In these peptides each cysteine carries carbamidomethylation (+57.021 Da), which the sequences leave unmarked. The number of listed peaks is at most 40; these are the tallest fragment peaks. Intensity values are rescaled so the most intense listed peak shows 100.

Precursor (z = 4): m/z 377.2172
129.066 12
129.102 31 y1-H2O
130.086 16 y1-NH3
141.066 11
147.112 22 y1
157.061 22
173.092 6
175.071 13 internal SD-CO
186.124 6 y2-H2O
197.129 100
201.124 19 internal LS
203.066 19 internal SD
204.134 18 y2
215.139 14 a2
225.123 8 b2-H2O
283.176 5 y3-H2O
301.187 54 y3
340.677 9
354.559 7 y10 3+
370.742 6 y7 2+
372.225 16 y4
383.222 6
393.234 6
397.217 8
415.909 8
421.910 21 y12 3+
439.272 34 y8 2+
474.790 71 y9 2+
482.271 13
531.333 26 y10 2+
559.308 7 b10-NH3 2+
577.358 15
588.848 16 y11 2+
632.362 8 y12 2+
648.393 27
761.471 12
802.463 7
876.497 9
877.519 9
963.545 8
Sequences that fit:
1. ELSDIAHRIVAPGK	99%
Modified residues: none; Chemical formula: C66H112N20O20; Calculated mass: 1504.8362 Da; Share of listed intensity explained: 60%; Cleavages seen: 10 of 13; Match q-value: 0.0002; From protein: Fructose-bisphosphate aldolase A (ALDOA, P04075); Organism: Homo sapiens; Order taken from the database: E1-L2, R8-V10

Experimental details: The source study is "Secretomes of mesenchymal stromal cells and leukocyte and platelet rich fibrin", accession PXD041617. Source organism: Homo sapiens. Sample conditions: material: L-PRF conditioned medium; extract: conditioned medium, 3 kDa ultrafiltration. Peptides were generated by digestion with trypsin. These are HCD spectra acquired on LTQ Orbitrap Elite.